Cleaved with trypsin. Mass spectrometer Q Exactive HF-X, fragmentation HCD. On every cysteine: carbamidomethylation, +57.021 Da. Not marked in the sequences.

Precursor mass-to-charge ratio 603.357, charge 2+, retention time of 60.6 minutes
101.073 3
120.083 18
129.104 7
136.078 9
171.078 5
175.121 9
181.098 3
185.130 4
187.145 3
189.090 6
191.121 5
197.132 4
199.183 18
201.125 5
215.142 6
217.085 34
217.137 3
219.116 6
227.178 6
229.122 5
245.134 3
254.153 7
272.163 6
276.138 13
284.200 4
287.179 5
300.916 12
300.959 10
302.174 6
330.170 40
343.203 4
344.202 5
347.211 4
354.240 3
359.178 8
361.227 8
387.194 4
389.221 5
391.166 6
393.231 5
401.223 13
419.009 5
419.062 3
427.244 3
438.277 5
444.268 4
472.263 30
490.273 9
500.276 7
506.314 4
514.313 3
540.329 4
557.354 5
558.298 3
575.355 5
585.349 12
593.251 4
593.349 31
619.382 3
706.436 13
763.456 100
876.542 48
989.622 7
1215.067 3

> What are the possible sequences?
TDIIGISLFAR
Est. probability: 0.99
Runners-up: none in contention

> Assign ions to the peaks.
| m/z | ion |
|---|---|
| 763.46 | y7 |
| 876.54 | y8 |
| 330.17 | b3 |
| 217.09 | b2 |
| 593.35 | y5 |
| 120.08 | Imm-F |
| 199.18 | int. II-CO |
| 706.44 | y6 |
| 175.12 | y1 |
| 989.62 | y9 |
| 500.28 | b5 |
| 189.09 | a2 |
| 302.17 | a3 |
| 227.18 | int. II |
| 219.12 | int. FA |
| 393.23 | y3 |
| 229.12 | int. DI |
| 201.13 | int. IS |
| 191.12 | int. FA-CO |
| 506.31 | y4 |
| 284.20 | int. IIG |

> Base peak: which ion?
It is y7 at m/z 763.456: the last 7 residues (GISLFAR), charge 1+.

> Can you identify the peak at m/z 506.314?
Ion y4 is the peak at m/z 506.314: the last 4 residues (LFAR), charge 1+.

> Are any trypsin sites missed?
It has none.

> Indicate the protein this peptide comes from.
Folate family ECF transporter S component (MX635_09750, A0AAW8RA92, Carnobacterium divergens), residues 63 to 73 (shared; other genes: 1).